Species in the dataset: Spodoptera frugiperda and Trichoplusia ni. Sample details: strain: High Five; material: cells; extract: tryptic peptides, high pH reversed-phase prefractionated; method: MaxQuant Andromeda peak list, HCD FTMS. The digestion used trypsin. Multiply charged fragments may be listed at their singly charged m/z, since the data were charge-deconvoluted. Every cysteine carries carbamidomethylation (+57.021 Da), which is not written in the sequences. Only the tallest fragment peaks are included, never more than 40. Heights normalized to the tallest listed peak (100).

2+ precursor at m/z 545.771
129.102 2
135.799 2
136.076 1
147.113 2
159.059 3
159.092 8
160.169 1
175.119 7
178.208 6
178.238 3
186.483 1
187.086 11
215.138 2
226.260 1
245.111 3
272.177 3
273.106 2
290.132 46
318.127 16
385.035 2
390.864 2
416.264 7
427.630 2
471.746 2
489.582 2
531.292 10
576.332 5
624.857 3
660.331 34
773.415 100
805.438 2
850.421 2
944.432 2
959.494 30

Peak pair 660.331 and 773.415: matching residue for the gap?
The spacing comes out at 113.084. That corresponds to leucine or isoleucine (L/I), residue mass 113.084.

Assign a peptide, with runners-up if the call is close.
MWLEDQLR
Confidence: 99%

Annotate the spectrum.
159.09 is W immonium; 175.12 is y_1; 290.13 is a_2; 318.13 is b_2; 416.26 is y_3; 531.29 is y_4; 660.33 is y_5; 773.42 is y_6; 959.49 is y_7

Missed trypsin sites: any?
There are none.

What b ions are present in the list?
b2.

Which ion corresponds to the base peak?
m/z 773.415 corresponds to y_6, i.e. the last 6 residues (LEDQLR), charge 1+.

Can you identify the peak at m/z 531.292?
m/z 531.292 corresponds to y_4, i.e. the last 4 residues (DQLR), charge 1+.